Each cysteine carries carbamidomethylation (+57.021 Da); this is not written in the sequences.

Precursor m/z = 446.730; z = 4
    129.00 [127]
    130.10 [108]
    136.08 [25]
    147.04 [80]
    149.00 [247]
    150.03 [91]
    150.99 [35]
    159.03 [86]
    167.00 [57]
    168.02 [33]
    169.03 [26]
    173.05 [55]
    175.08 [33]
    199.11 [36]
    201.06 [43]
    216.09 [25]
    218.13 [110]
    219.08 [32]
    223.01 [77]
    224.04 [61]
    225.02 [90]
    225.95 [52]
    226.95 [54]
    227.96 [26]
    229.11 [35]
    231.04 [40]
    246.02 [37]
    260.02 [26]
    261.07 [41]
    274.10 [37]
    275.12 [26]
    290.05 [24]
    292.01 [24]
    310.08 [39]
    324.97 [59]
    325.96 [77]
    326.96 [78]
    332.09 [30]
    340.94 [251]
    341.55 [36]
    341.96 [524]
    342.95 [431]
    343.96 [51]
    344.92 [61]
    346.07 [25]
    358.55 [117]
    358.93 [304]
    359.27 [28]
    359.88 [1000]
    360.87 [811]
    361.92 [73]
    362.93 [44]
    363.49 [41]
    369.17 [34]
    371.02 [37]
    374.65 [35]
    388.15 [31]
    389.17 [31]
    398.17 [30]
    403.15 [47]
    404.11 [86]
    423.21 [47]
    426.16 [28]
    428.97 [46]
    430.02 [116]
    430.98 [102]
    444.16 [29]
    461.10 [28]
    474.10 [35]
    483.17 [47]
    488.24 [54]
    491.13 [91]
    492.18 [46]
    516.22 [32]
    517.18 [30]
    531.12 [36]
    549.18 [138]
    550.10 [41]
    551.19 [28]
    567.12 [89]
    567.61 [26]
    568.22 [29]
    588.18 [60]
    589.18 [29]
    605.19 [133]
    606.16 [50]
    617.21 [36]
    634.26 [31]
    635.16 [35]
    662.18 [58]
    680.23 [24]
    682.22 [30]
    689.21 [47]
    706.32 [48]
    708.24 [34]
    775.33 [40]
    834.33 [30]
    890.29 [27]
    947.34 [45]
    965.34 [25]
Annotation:
y1	147.04
y2	218.13
y3	404.11
y4	491.13
y5	605.19
y6	706.32
b4	430.02
b5	567.12
b6	680.23
b6^2	340.94
b9	965.34
y1-H2O	129.00
b3-H2O^2	149.00
b5-H2O	549.18
b6-H2O	662.18
W immonium	159.03
y5 13C	606.16
Rank 1: EKGDHILDGLTNSWAK (99%)
Mods: none | Calculated mass: 1782.8901 Da | Bonds covered: 10 of 15 | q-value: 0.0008 | Protein match: Creatininase (Tery_0217, Q119W8) | Location: 238-253 | Species: Trichodesmium erythraeum | Measured neutral mass: 1782.891 Da | Residues the ladder does not order: E1-D4, L7-G9

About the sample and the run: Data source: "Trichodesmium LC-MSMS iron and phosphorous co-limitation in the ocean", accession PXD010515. Sample origin: Trichodesmium erythraeum IMS101. Trichodesmium erythraeum IMS101 was grown under replete, iron-limited, phosphorus-limited and Fe/P co-limited conditions. Cell lines had been selected under 380 or 750 ppm CO2 for about 7 years. The study compares label-free proteomes across nutrient and CO2 treatments with three biological replicates each. The enzyme used for digestion was trypsin. Analysis was carried out on Orbitrap Fusion. The fragment scans are low resolution (about ±0.5 m/z).